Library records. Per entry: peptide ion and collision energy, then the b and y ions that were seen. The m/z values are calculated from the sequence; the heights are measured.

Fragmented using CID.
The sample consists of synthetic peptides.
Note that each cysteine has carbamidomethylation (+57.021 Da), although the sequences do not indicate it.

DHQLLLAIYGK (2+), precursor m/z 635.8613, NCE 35
204.134=5.0 [y2]
253.093=52.0 [b2]
367.198=28.0 [y3]
381.152=29.0 [b3]
480.282=17.0 [y4]
494.236=26.0 [b4]
551.319=30.0 [y5]
578.348=57.0 [y10++]
607.320=25.0 [b5]
664.403=35.0 [y6]
720.404=22.0 [b6]
777.487=50.0 [y7]
791.441=27.0 [b7]
890.571=74.0 [y8]
904.525=27.0 [b8]
1018.630=100.0 [y9]
1067.588=12.0 [b9]
1124.610=4.0 [b10]

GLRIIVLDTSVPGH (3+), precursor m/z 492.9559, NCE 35
156.077=10.4 [y1]
213.098=9.0 [y2]
299.153=16.4 [y6++]
310.151=100.0 [y3]
327.214=26.9 [b3]
356.667=14.9 [y7++]
383.271=61.2 [b7++]
409.219=65.7 [y4]
413.209=16.4 [y8++]
440.784=46.3 [b8++]
462.743=11.9 [y9++]
519.285=4.5 [y10++]
534.824=53.7 [b10++]
553.382=19.4 [b5]
575.827=70.2 [y11++]
584.358=50.7 [b11++]
597.299=28.4 [y6]
632.885=7.5 [b12++]
652.450=68.7 [b6]
653.878=28.4 [y12++]
661.396=3.0 [b13++]
712.326=28.4 [y7]
765.535=38.8 [b7]
825.410=3.0 [y8]
880.561=11.9 [b8]

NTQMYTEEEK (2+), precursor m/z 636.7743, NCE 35
216.098=17.0 [b2]
276.155=10.0 [y2]
344.156=19.0 [b3]
399.679=3.0 [y6++]
405.198=15.0 [y3]
475.197=39.0 [b4]
529.229=46.0 [y8++]
534.241=19.0 [y4]
579.753=41.0 [y9++]
739.308=10.0 [b6]
798.352=92.0 [y6]
868.351=7.0 [b7]
929.392=100.0 [y7]
997.393=7.0 [b8]
1057.451=85.0 [y8]
1126.436=8.0 [b9]

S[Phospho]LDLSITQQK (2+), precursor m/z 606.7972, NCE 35
275.171=8.0 [y2]
281.090=15.0 [b2]
396.117=50.0 [b3]
403.230=26.0 [y3]
409.243=5.0 [y7++]
466.756=7.0 [y8++]
504.278=100.0 [y4]
509.201=26.0 [b4]
523.298=4.0 [y9++]
596.233=12.0 [b5]
617.362=37.0 [y5]
704.394=88.0 [y6]
709.317=11.0 [b6]
810.365=6.0 [b7]
817.478=37.0 [y7]
932.505=23.0 [y8]
938.423=7.0 [b8]
1066.482=7.0 [b9]

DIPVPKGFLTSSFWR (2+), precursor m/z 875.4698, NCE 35
326.171=4.0 [b3]
361.198=2.0 [y2]
425.239=2.0 [b4]
484.284=2.0 [b9++]
508.267=2.0 [y3]
522.292=1.0 [b5]
595.299=2.0 [y4]
614.827=2.0 [y10++]
663.354=98.0 [y11++]
682.331=5.0 [y5]
695.374=2.0 [b13++]
707.409=2.0 [b7]
712.888=4.0 [y12++]
761.414=100.0 [y13++]
783.378=6.0 [y6]
788.414=2.0 [b14++]
817.956=78.0 [y14++]
854.477=5.0 [b8]
896.462=6.0 [y7]
1043.531=6.0 [y8]
1100.552=23.0 [y9]
1155.641=1.0 [b11]
1228.647=4.0 [y10]
1325.700=62.0 [y11]
1389.741=1.0 [b13]
1424.769=3.0 [y12]
1521.821=4.0 [y13]
1575.821=2.0 [b14]

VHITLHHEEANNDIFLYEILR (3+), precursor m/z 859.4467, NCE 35
288.203=3.0 [y2]
350.219=8.0 [b3]
351.208=2.0 [b6++]
401.287=4.0 [y3]
419.738=2.0 [b7++]
451.266=2.0 [b4]
484.259=3.0 [b8++]
530.330=11.0 [y4]
548.780=6.0 [b9++]
564.350=4.0 [b5]
584.299=11.0 [b10++]
591.332=2.0 [y9++]
641.320=17.0 [b11++]
648.353=1.0 [y10++]
693.393=30.0 [y5]
698.342=18.0 [b12++]
701.409=6.0 [b6]
705.375=1.0 [y11++]
755.855=100.0 [b13++]
805.415=4.0 [y13++]
806.477=32.0 [y6]
812.397=82.0 [b14++]
838.468=10.0 [b7]
885.932=36.0 [b15++]
938.465=11.0 [y15++]
942.474=35.0 [b16++]
953.545=75.0 [y7]
967.511=4.0 [b8]
1006.995=13.0 [y16++]
1024.005=13.0 [b17++]
1063.537=6.0 [y17++]
1066.630=19.0 [y8]
1088.526=11.0 [b18++]
1096.553=4.0 [b9]
1114.061=11.0 [y18++]
1145.069=3.0 [b19++]
1167.591=3.0 [b10]
1170.603=74.0 [y19++]
1181.656=10.0 [y9]
1201.611=8.0 [b20++]
1295.699=7.0 [y10]
1409.742=4.0 [y11]
1480.779=3.0 [y12]
1609.822=2.0 [y13]

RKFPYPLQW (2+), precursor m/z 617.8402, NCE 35
205.097=8.0 [y1]
285.203=6.0 [b2]
333.156=16.0 [y2]
395.224=5.0 [b6++]
432.272=16.0 [b3]
446.240=1.0 [y3]
451.766=9.0 [b7++]
515.795=100.0 [b8++]
529.325=4.0 [b4]
539.790=3.0 [y8++]
543.293=42.0 [y4]
692.388=62.0 [b5]
706.356=3.0 [y5]
789.441=7.0 [b6]
803.409=26.0 [y6]
902.525=48.0 [b7]
950.477=4.0 [y7]
1030.583=14.0 [b8]

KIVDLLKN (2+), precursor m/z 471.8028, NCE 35
133.061=2.0 [y1]
228.644=3.0 [b4++]
242.186=17.0 [b2]
244.166=4.0 [y4++]
261.156=24.0 [y2]
341.255=17.0 [b3]
374.240=12.0 [y3]
405.776=32.0 [b7++]
407.755=12.0 [y7++]
456.282=42.0 [b4]
487.324=33.0 [y4]
569.366=18.0 [b5]
602.351=26.0 [y5]
682.450=100.0 [b6]
701.419=76.0 [y6]
810.545=59.0 [b7]
814.503=65.0 [y7]

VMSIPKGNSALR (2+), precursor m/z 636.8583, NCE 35
231.116=6.0 [b2]
318.148=13.0 [b3]
373.219=2.0 [y7++]
414.226=3.0 [b8++]
421.746=22.0 [y8++]
431.232=1.0 [b4]
446.272=2.0 [y4]
478.288=5.0 [y9++]
521.804=17.0 [y10++]
560.315=1.0 [y5]
587.324=7.0 [y11++]
617.337=12.0 [y6]
745.432=3.0 [y7]
842.484=100.0 [y8]
955.568=2.0 [y9]
1042.600=8.0 [y10]
1098.598=1.0 [b11]

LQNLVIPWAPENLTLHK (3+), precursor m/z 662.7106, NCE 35
242.150=11.0 [b2]
284.172=2.0 [y2]
356.193=5.0 [b3]
469.277=7.0 [b4]
476.267=7.0 [y8++]
498.303=1.0 [y4]
511.785=2.0 [y9++]
568.345=5.0 [b5]
604.825=2.0 [y10++]
653.351=36.0 [y11++]
681.429=5.0 [b6]
709.893=25.0 [y12++]
759.427=45.0 [y13++]
815.969=14.0 [y14++]
854.473=2.0 [y7]
872.991=100.0 [y15++]
920.509=2.0 [b16++]
937.020=2.0 [y16++]
951.526=8.0 [y8]
1022.563=2.0 [y9]
1305.695=6.0 [y11]

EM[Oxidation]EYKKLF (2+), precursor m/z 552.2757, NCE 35
166.086=10.1 [y1]
277.085=9.1 [b2]
279.170=24.2 [y2]
349.715=5.1 [y5++]
406.128=8.1 [b3]
407.265=24.2 [y3]
413.194=4.0 [b6++]
414.237=5.1 [y6++]
469.736=100.0 [b7++]
487.754=46.5 [y7++]
535.360=43.4 [y4]
569.191=3.0 [b4]
697.286=2.0 [b5]
698.424=23.2 [y5]
825.381=24.2 [b6]
827.466=22.2 [y6]
938.465=12.1 [b7]

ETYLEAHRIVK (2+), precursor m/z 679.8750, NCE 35
246.181=5.0 [y2]
359.265=5.0 [y3]
394.161=6.7 [b3]
426.756=3.3 [y7++]
483.298=13.3 [y8++]
500.746=20.0 [b8++]
507.245=3.3 [b4]
515.366=23.3 [y4]
557.288=53.3 [b9++]
564.830=35.0 [y9++]
606.822=85.0 [b10++]
615.354=100.0 [y10++]
636.288=36.7 [b5]
652.425=48.3 [y5]
707.325=3.3 [b6]
723.462=35.0 [y6]
844.384=6.7 [b7]
852.505=31.7 [y7]
965.589=10.0 [y8]
1000.485=16.7 [b8]
1113.569=13.3 [b9]
1128.652=5.0 [y9]
1212.637=15.0 [b10]
1229.700=3.3 [y10]

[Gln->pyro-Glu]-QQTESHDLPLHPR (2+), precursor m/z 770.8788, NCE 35
272.172=19.0 [y2]
341.146=2.0 [b3]
409.231=11.0 [y3]
492.772=7.0 [y8++]
522.315=4.0 [y4]
536.288=16.0 [y9++]
557.220=2.0 [b5]
600.810=1.0 [y10++]
619.367=100.0 [y5]
651.333=5.0 [y11++]
683.823=1.0 [b12++]
694.279=8.0 [b6]
715.363=1.0 [y12++]
732.452=53.0 [y6]
809.306=64.0 [b7]
847.478=29.0 [y7]
922.390=58.0 [b8]
984.537=12.0 [y8]
1019.443=2.0 [b9]
1071.569=8.0 [y9]
1132.527=10.0 [b10]
1269.586=29.0 [b11]

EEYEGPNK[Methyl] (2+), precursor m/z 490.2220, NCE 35
161.128=2.0 [y1]
259.092=3.0 [b2]
275.171=2.0 [y2]
361.179=22.0 [y6++]
372.224=12.0 [y3]
422.156=1.0 [b3]
425.701=1.0 [y7++]
429.246=100.0 [y4]
551.198=2.0 [b4]
558.288=24.0 [y5]
721.352=13.0 [y6]